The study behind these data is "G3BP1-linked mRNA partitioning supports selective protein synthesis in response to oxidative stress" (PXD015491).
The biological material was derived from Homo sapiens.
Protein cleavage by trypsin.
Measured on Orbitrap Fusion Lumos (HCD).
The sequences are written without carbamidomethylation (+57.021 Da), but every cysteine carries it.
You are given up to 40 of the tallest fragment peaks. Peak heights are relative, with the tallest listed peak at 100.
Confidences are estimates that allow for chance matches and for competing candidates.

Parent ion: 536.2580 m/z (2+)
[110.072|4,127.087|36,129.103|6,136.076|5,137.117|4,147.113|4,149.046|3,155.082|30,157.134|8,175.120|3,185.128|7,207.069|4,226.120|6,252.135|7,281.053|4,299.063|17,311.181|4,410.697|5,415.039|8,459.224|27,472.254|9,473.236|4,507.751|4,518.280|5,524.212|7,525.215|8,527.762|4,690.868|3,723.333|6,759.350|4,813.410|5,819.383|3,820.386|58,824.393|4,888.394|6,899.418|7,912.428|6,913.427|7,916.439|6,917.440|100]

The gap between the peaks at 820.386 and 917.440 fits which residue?
The gap equals 97.054 and corresponds to proline (P), which has a residue mass of 97.053.

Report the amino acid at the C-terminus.
Arginine [R].

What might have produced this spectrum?
* GPPPSYGGSSR[+10.0083] (prob. 0.99)

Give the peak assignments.
y1+ 185.128
y5+ 473.236
y7+ 723.333
y8+ 820.386
y8++ 410.697
y9+ 917.440
y9++ 459.224
y10++ 507.751
b2+ 155.082
b3+ 252.135
a2+ 127.087
imm. Y 136.076

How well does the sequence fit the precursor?
Expected m/z 536.2583; deviation -0.6 ppm.